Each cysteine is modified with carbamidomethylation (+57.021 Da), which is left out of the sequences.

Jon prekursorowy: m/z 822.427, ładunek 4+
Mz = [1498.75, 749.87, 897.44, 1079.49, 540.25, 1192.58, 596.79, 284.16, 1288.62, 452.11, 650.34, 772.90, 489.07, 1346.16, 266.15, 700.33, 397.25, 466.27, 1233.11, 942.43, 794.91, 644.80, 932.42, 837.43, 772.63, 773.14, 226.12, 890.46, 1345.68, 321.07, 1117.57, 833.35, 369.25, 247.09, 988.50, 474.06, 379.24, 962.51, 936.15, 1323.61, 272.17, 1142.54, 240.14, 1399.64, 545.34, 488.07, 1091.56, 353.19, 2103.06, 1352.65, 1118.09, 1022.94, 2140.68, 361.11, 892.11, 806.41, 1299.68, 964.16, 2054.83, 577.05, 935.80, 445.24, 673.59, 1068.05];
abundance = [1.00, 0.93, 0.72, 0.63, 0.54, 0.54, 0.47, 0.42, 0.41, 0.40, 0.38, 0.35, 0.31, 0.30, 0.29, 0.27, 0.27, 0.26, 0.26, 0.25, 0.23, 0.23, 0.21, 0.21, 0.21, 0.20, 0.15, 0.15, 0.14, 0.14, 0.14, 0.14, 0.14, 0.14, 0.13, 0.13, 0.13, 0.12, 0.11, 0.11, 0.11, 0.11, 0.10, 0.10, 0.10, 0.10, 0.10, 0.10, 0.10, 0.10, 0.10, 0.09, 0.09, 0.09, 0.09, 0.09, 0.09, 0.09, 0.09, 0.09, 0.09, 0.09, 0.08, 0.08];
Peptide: ISPVSLPQCATGEVVHIPIGPEDDTENKGVK (0.90)
Modifications: only the fixed ones
Elemental formula: C142H232N38O49S
Intensity explained: 41%
Bond coverage: 9 of 30
Taxon: Mus musculus
Precursor neutral mass: 3285.679 Da
Identified fragments: [(266.15, "int. SPV-H2O"), (284.16, "int. SPV"), (369.25, "a4"), (379.24, "b4-H2O"), (397.25, "b4"), (466.27, "b5-H2O"), (545.34, "y5"), (644.80, "y12^2"), (749.87, "y14^2"), (806.41, "y15^2"), (890.46, "y8"), (897.44, "y25^3"), (964.16, "y27^3"), (1068.05, "b21-H2O^2"), (1117.57, "y21^2"), (1233.11, "y23^2"), (1288.62, "y12"), (1323.61, "b13-NH3"), (1345.68, "y25^2"), (1498.75, "y14")]

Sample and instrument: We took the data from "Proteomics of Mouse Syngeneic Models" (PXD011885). Sample: Mus musculus. Conditions of this sample: strain: EL4; tumor type: T cell lymphoma; extract: membrane-enriched fraction. Protease: trypsin. Instrument: Q Exactive (fragmentation by HCD).